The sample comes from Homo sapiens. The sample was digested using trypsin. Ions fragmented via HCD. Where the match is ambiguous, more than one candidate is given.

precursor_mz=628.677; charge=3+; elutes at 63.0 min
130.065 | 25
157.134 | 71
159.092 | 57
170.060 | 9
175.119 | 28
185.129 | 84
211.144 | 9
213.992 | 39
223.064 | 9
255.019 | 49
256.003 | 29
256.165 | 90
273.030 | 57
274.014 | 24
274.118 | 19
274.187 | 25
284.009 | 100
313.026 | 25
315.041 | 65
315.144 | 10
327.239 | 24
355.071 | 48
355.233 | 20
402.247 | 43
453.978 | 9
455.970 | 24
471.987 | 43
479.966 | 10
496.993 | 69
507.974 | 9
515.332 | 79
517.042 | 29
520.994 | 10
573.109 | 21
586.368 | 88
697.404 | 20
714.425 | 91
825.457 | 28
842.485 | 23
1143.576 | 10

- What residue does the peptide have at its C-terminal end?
  It is arginine (R).

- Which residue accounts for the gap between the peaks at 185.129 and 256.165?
  They sit 71.036 apart, and that matches alanine (A) (residue mass 71.037).

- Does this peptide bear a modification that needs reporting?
  Modifications to report: none.

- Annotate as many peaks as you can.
  * 714.425 = y6
* 256.165 = b3
* 586.368 = y5
* 185.129 = b2
* 515.332 = y4
* 157.134 = a2
* 159.092 = immonium W
* 402.247 = y3
* 175.119 = y1
* 825.457 = y7-NH3
* 274.187 = y2
* 327.239 = a4
* 842.485 = y7
* 355.233 = b4
* 697.404 = y6-NH3
* 274.118 = internal WS
* 315.144 = internal WQ

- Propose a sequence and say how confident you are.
  ALAVWSLDWQQALQVR
Confidence in the match: 99%

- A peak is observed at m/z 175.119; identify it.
  The ion at m/z 175.119 is y1, corresponding to the last residue (R), charge 1+.

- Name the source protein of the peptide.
  Guanine nucleotide-binding protein subunit beta-like protein 1 (GNB1L, Q9BYB4), residues 231 to 246.

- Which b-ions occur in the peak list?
  b2, b3 and b4.